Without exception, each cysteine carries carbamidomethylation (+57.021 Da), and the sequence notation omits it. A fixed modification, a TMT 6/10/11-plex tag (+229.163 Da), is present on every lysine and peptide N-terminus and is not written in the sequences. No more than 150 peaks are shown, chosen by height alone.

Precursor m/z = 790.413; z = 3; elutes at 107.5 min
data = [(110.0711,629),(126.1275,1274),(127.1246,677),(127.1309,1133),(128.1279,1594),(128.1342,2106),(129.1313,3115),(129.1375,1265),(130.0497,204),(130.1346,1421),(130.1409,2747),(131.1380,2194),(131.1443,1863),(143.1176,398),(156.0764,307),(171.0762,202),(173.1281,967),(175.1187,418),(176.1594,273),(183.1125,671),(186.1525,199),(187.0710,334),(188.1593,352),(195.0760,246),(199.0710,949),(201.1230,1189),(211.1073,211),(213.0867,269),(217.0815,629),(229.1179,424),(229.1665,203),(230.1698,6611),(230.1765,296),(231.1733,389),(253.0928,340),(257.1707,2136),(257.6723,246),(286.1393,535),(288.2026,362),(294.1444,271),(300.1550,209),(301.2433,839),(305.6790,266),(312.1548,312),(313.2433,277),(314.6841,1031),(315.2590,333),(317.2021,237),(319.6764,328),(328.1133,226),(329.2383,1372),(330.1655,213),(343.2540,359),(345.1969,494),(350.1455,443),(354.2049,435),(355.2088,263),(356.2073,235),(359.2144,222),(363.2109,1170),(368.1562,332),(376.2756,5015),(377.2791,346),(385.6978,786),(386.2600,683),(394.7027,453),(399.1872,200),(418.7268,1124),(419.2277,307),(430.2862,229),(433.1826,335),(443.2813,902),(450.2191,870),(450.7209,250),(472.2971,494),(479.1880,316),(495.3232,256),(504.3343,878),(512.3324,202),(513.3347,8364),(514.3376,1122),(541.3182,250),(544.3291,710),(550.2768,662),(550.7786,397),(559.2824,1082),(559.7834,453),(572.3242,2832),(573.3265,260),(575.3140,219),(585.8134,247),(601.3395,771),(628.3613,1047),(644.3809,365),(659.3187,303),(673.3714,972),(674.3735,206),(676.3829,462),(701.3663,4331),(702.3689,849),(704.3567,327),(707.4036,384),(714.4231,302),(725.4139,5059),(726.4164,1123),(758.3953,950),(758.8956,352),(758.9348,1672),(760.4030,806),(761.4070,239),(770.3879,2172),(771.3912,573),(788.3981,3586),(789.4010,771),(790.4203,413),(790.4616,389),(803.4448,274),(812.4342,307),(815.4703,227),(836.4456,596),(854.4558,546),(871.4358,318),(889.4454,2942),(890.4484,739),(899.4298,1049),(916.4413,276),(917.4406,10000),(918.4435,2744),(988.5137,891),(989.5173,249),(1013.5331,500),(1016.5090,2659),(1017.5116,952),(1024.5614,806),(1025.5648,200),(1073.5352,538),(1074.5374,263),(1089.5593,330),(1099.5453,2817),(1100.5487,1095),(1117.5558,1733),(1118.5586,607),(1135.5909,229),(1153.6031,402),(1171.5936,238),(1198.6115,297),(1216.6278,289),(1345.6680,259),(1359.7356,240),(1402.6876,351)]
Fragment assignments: 376.2756 is y1 +K, 513.3347 is y2 +H, 257.1707 is y2(2+), 628.3613 is y3 +D, 314.6841 is y3(2+), 725.4139 is y4 +P, 363.2109 is y4(2+), 854.4558 is y5 +E, 1024.5614 is y7 +GL, 1153.6031 is y8 +E, 329.2383 is b1 +V, 386.2600 is b2 +G, 443.2813 is b3 +G, 572.3242 is b4 +E, 701.3663 is b5 +E, 788.3981 is b6 +S, 917.4406 is b7 +E, 1016.5090 is b8 +V, 1117.5558 is b9 +T, 1216.6278 is b10 +V, 1345.6680 is b11 +E, 1402.6876 is b12 +G, 495.3232 is y2-18, 305.6790 is y3-18(2+), 707.4036 is y4-18, 354.2049 is y4-18(2+), 836.4456 is y5-18, 418.7268 is y5-18(2+), 1135.5909 is y8-18, 770.3879 is b6-18, 899.4298 is b7-18, 1099.5453 is b9-18, 1198.6115 is b10-18, 301.2433 is a1, 544.3291 is a4, 673.3714 is a5, 760.4030 is a6, 889.4454 is a7, 988.5137 is a8, 1089.5593 is a9, 173.1281 is int. VT-28, 183.1125 is int. VT-18, 187.0710 is int. GE, 199.0710 is int. ES-18, 201.1230 is int. VT, 211.1073 is int. EV-18, 213.0867 is int. PD, 217.0815 is int. ES, 229.1179 is int. EV, 253.0928 is int. DH, 286.1393 is int. VEG, 300.1550 is int. EGL, 312.1548 is int. EVT-18, 330.1655 is int. EVT, 350.1455 is int. PDH, 479.1880 is int. EPDH, 110.0711 is immonium H, 230.1698 is cleaved tag, 126.1275 is tag reporter, 127.1246 is tag reporter, 127.1309 is tag reporter, 128.1279 is tag reporter, 128.1342 is tag reporter, 129.1313 is tag reporter, 129.1375 is tag reporter, 130.1346 is tag reporter, 130.1409 is tag reporter, 131.1380 is tag reporter, 131.1443 is tag reporter, 231.1733 is cleaved tag iso1, 257.6723 is y2(2+) iso1, 377.2791 is y1 iso1, 419.2277 is y5-18(2+) iso1, 514.3376 is y2 iso1, 573.3265 is b4 iso1, 674.3735 is a5 iso1, 702.3689 is b5 iso1, 726.4164 is y4 iso1, 761.4070 is a6 iso1, 771.3912 is b6-18 iso1, 789.4010 is b6 iso1, 890.4484 is a7 iso1, 918.4435 is b7 iso1, 989.5173 is a8 iso1, 1017.5116 is b8 iso1, 1025.5648 is y7 iso1, 1100.5487 is b9-18 iso1, 1118.5586 is b9 iso1
ID: VGGEESEVTVEGLEPDHK, probability 99%
Chemical formula: C96[13C]8H167N23[15N]2O37 | Bond coverage: 17 of 17 | Observed mass: 2368.217 Da

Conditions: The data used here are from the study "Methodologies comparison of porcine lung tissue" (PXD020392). Source organism: Sus scrofa domesticus. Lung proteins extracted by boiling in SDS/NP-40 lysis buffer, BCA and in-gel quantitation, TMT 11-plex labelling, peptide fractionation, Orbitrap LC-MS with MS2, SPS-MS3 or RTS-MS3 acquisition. Recorded for this sample: material: lung tissue; tmt mix: control and hydrogen sulfide inhalation lung samples; fraction: fraction 4. Proteolytic enzyme: trypsin. Instrument: Orbitrap Fusion Lumos, HCD.